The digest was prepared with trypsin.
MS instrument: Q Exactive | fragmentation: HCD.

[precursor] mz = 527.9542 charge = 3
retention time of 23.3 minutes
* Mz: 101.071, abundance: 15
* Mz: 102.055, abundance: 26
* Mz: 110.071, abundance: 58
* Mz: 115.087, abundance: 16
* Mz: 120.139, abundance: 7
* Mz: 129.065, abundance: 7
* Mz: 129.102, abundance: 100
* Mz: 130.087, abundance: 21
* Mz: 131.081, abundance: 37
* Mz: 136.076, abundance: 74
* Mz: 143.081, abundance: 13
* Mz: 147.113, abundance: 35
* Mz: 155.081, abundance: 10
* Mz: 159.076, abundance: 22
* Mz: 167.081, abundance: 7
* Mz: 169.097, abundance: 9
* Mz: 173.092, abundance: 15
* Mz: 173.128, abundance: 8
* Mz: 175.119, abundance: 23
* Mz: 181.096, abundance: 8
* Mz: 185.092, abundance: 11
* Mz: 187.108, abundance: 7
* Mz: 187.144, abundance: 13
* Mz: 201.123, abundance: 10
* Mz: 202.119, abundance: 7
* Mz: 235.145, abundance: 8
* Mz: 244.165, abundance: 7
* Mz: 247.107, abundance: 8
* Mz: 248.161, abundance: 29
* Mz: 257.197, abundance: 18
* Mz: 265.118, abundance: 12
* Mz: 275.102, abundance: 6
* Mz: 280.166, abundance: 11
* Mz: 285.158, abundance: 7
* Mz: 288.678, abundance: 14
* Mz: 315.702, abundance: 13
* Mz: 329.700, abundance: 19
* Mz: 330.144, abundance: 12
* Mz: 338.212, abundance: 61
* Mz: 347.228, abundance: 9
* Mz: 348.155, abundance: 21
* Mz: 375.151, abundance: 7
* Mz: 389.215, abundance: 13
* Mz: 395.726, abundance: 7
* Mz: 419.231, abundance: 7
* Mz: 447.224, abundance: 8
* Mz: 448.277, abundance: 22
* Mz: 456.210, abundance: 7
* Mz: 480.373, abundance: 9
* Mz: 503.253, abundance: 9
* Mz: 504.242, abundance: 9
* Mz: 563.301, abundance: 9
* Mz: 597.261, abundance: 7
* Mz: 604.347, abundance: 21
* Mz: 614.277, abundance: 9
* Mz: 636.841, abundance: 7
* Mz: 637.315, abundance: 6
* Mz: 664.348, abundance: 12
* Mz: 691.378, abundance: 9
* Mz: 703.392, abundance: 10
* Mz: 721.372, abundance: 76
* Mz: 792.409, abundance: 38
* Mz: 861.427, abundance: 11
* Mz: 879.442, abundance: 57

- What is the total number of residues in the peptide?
  Number of residues: 15.

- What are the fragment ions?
  129.102 -> b(2)²⁺; 721.372 -> y(7); 136.076 -> Y immonium; 879.442 -> y(9); 792.409 -> y(8); 131.081 -> SA-CO internal; 147.113 -> y(1); 248.161 -> y(2); 159.076 -> SA internal; 448.277 -> y(4); 604.347 -> b(5); 348.155 -> PSY internal; 130.087 -> y(1)-NH3; 257.197 -> b(2); 101.071 -> AG-CO internal; 664.348 -> y(6); 330.144 -> PSY-H2O internal; 861.427 -> y(9)-H2O; 185.092 -> PS internal; 201.123 -> TV internal; 169.097 -> VS-H2O internal; 347.228 -> y(3); 563.301 -> y(5); 447.224 -> PSYV internal; 173.128 -> TV-CO internal; 187.108 -> VS internal; 129.065 -> AG internal; 375.151 -> GTN[Deamidated]T internal; 167.081 -> PS-H2O internal; 395.726 -> b(7)²⁺

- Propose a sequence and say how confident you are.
  1. KKPSYVSAGTN[Deamidated]TVTK (confidence 0.99)

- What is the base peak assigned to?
  Identity of m/z 129.102: b(2)²⁺ - the first 2 residues (KK), charge 2+.